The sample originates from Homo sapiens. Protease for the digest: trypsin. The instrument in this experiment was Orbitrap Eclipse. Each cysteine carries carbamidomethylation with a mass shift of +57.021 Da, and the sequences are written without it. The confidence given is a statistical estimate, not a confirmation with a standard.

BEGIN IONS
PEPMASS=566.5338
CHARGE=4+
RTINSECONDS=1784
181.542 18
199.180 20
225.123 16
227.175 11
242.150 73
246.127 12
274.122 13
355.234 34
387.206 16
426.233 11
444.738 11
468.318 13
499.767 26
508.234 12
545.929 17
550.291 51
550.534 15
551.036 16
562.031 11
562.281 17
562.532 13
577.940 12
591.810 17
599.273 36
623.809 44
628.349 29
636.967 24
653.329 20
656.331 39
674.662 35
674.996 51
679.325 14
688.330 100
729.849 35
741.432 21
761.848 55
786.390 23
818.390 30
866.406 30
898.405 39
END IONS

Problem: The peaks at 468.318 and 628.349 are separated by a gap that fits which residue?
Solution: Measured gap 160.031 versus residue mass 160.031: a match to cysteine (C) with carbamidomethylation.

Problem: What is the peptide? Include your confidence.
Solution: {"IQLLCLM(ox)EM(ox)TFTRPANHR": "99%"}

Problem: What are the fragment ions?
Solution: 688.330 [y_11^2+], 242.150 [b_2], 761.848 [y_12^2+], 674.996 [y_16^3+ M+1], 550.291 [y_9^2+], 623.809 [y_10^2+], 656.331 [y_11-CH4SO^2+], 898.405 [y_14^2+], 599.273 [y_14^3+], 729.849 [y_12-CH4SO^2+], 674.662 [y_16^3+], 355.234 [b_3], 866.406 [y_14-CH4SO^2+], 818.390 [y_13^2+], 628.349 [b_5], 499.767 [y_8^2+], 636.967 [y_15^3+], 786.390 [y_13-CH4SO^2+], 741.432 [b_6], 199.180 [int(LL-CO)], 545.929 [y_13^3+], 591.810 [y_10-CH4SO^2+], 562.281 [parent-NH3^4+], 225.123 [b_2-NH3], 387.206 [int(LLC)], 550.534 [parent-CH4SO^4+], 679.325 [y_11-H2O^2+], 274.122 [int(LC)], 468.318 [b_4], 562.532 [parent-NH3^4+ M+1], 508.234 [y_12^3+], 246.127 [int(LC-CO)], 562.031 [parent-H2O^4+], 426.233 [y_7^2+], 227.175 [int(LL)]

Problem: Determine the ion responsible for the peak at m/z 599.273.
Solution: m/z 599.273 is y_14^3+: the last 14 residues (CLMEMTFTRPANHR), charge 3+.

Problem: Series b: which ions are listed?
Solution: b2, b3, b4, b5 and b6.